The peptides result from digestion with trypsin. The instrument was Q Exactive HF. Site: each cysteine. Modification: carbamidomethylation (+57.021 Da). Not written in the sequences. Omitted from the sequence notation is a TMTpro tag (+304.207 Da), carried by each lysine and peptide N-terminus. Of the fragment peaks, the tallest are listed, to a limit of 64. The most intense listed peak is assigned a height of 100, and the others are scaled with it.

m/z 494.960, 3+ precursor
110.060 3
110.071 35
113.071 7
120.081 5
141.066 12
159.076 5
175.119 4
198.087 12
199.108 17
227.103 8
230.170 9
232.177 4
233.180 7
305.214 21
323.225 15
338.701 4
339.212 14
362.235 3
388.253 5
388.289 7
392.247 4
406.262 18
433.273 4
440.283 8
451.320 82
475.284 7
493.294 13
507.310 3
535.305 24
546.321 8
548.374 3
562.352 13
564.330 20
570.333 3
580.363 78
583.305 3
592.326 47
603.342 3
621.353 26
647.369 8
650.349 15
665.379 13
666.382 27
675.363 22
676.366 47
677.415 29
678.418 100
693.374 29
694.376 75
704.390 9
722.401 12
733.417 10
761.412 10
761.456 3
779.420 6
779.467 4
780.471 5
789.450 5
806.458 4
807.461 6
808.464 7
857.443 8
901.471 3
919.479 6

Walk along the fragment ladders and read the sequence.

A neutral mass of 1481.858 Da follows from the precursor at m/z 494.960 with charge 3+.

y ions, from the C-terminus, starting at water plus a proton (19.018):
y1 451.320: +432.302 = K(+304.21)
y2 580.363: +129.043 = E
y3 677.415: +97.052 = P
Last y ion to MH+: 805.45 = residues not identified by this step

Start at 1.007 (a proton) and follow the b series from the N-terminus:
b1 406.262: +405.255 = T with the terminal +304.21
b2 535.305: +129.043 = E
b3 592.326: +57.021 = G
b4 693.374: +101.048 = T
b5 806.458: +113.084 = L/I
Remaining mass between the last b ion and MH+ - H2O: 658.40 = residues not identified by this step

Result: TEGTLPEK, 1481.859 Da (calculated). Note that the steps do not separate L from I.

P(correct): 99%
Identified fragments: y1 = 451.320, y2 = 580.363, b3 = 592.326, b4 = 693.374, y3 = 677.415, b2 = 535.305, b4-H2O = 675.363, whole tag = 305.214, a3 = 564.330, b1 = 406.262, y3^2+ = 339.212, y2-H2O = 562.352, a4 = 665.379, b5 = 806.458, a2 = 507.310